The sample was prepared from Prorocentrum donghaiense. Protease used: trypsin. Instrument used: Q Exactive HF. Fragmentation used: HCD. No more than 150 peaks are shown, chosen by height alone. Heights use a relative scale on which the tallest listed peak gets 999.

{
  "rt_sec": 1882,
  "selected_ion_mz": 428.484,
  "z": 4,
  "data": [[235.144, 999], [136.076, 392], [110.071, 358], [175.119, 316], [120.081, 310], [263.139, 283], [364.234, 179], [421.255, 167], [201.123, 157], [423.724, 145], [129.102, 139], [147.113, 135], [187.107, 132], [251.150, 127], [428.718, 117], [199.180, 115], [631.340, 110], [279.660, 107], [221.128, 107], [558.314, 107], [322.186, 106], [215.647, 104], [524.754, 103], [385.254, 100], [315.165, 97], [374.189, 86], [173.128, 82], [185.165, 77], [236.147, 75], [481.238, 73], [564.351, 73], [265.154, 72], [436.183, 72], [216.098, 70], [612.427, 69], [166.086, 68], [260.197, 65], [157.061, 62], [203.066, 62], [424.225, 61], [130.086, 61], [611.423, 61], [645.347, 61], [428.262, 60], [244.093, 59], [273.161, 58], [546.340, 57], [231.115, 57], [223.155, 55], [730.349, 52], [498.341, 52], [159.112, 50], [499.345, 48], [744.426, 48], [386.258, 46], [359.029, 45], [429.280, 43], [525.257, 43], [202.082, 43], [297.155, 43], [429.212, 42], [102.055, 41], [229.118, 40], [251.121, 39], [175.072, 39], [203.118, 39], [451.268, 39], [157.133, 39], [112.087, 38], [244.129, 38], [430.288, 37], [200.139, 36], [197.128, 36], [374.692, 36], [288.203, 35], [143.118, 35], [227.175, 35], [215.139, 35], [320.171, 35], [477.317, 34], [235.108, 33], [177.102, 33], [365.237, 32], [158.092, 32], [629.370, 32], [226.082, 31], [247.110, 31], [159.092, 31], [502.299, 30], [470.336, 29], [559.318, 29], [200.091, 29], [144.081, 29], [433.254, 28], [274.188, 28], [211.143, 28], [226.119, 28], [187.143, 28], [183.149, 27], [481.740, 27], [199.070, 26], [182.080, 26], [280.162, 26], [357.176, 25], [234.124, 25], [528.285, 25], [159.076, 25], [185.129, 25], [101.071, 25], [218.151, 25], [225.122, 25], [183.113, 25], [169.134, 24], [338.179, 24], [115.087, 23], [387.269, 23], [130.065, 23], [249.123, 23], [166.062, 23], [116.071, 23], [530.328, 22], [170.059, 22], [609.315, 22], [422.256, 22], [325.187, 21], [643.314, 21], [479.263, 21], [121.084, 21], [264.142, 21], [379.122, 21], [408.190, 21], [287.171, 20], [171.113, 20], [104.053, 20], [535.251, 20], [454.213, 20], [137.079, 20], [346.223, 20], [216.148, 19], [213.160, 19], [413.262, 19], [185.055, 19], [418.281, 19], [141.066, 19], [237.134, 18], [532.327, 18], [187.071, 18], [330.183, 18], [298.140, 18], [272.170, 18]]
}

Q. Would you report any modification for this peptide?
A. No reportable modification.

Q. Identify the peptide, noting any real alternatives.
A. LLHISVSDVSDDVRR 0.99

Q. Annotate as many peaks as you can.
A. imm(H) at 110.071, imm(R-NH3) at 112.087, y1-NH3 at 158.092, y1 at 175.119, a2 at 199.180, y3(2+) at 215.647, y3(2+) 13C at 216.148, b2 at 227.175, y4(2+) at 273.161, internal-HIS-H2O at 320.171, internal-HIS at 338.179, b3-H2O at 346.223, b3 at 364.234, b3 13C at 365.237, y6(2+) at 374.189, y6(2+) 13C at 374.692, y3-NH3 at 413.262, y7(2+) at 423.724, y7(2+) 13C at 424.225, y3 at 430.288, internal-LHIS at 451.268, b4 at 477.317, y8(2+) at 481.238, y8(2+) 13C at 481.740, y9(2+) at 524.754, y9(2+) 13C at 525.257, y4-NH3 at 528.285, b5-H2O at 546.340, b5 at 564.351, y5-NH3 at 643.314, y6-NH3 at 730.349

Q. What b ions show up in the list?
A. b2, b3, b4 and b5.